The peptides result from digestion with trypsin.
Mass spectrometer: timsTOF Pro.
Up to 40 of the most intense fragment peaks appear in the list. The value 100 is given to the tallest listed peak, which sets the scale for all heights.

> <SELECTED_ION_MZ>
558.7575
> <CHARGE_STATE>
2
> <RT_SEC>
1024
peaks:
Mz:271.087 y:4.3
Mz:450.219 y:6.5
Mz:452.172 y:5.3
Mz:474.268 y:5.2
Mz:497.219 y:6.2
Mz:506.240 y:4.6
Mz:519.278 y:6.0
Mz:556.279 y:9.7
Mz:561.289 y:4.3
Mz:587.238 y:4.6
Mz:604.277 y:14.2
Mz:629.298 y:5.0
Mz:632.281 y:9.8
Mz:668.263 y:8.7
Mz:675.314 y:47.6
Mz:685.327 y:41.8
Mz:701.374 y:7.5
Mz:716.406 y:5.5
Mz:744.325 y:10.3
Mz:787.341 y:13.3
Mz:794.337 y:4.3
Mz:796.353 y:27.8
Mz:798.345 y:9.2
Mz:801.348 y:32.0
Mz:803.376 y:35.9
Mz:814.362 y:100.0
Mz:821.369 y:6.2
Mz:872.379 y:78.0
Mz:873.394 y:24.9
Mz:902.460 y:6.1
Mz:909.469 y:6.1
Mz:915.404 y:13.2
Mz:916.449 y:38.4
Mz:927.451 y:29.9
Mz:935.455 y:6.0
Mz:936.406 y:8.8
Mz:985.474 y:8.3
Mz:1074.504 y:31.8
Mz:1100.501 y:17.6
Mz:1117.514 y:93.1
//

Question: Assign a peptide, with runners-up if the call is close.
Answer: MLAGDYYQR
P(correct): 0.99
Close rivals: none

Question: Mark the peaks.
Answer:
629.298 y4+
744.325 y5+ +D
801.348 y6+ +G
872.379 y7+ +A
985.474 y8+ +L